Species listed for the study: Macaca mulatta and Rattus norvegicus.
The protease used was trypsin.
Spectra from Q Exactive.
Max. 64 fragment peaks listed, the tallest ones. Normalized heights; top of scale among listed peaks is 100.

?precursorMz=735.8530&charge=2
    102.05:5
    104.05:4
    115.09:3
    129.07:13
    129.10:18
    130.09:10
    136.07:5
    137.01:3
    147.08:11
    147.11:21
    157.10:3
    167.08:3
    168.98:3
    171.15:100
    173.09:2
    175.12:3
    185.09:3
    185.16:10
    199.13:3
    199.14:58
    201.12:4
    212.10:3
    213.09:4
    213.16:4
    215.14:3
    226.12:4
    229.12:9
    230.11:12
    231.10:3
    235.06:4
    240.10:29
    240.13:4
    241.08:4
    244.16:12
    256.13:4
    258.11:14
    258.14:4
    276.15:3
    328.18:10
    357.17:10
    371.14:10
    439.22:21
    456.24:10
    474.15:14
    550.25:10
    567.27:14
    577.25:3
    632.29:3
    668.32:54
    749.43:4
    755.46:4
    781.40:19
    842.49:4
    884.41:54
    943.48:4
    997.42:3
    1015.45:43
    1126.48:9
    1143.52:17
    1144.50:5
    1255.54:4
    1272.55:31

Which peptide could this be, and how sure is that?
VVEQMCITQYEK [almost certain]

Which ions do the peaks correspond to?
a2 171.15 | b2 199.14 | y7 884.41 | y5 668.32 | y8 1015.45 | y10 1272.55 | int EQ-H2O 240.10 | y3 439.22 | y1 147.11 | y6 781.40 | y1-H2O 129.10 | y9 1143.52 | int EQ 258.11 | y4 567.27 | int TQ 230.11 | b3 328.18 | y4-NH3 550.25 | y1-NH3 130.09 | int VEQ 357.17 | b4 456.24 | int VE 229.12 | y9-NH3 1126.48 | imm. E 102.05 | imm. Y 136.07 | imm. M 104.05 | y2-H2O 258.14 | int MC 235.06 | int VE-CO 201.12 | y10-NH3 1255.54 | y2 276.15 | int TQ-H2O 212.10 | int IT 215.14